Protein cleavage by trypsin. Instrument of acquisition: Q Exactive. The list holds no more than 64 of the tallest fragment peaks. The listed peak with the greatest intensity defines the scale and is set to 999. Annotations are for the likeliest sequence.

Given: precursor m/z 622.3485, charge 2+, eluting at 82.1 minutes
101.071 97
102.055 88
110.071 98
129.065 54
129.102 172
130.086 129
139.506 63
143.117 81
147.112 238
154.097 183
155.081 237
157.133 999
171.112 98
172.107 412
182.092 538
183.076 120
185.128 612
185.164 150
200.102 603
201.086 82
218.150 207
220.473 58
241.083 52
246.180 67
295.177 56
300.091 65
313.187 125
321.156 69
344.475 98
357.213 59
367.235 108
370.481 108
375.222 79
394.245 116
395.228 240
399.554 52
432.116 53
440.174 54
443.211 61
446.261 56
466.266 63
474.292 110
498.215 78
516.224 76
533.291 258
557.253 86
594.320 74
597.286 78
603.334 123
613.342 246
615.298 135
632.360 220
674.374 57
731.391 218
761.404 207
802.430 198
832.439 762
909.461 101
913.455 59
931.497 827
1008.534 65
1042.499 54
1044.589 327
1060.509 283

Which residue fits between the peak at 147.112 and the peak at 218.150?
The step is 71.038; alanine (A) has residue mass 71.037 and matches it.

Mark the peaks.
- y1 +K, 147.11
- y2 +A, 218.15
- y4 +EV, 446.26
- y5 +S, 533.29
- y6 +V, 632.36
- y7 +E, 761.40
- y8 +A, 832.44
- y9 +V, 931.50
- y10 +I, 1044.59
- b2 +QA, 200.10
- b3 +I, 313.19
- y1-H2O, 129.10
- y1-NH3, 130.09
- b2-H2O, 182.09
- b2-NH3, 183.08
- b3-H2O, 295.18
- b4-H2O, 394.25
- b4-NH3, 395.23
- b6-H2O, 594.32
- b9-H2O, 909.46
- b10-H2O, 1008.53
- a1, 101.07
- a2, 172.11
- prec-H2O²⁺, 613.34
- internal VA-CO, 143.12
- internal VA, 171.11
- internal AE, 201.09
- imm(E), 102.06

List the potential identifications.
1. QAIVAEVSEVAK - 99%
Likely interfering peptide: ALEEAGAEVEVK/2 at m/z 622.82, with b2 185.13, y2 246.18, y3 375.22, b4 443.21, y4 474.29, y5 603.33, y6 674.37, y7 731.39, y8 802.43, y10 1060.51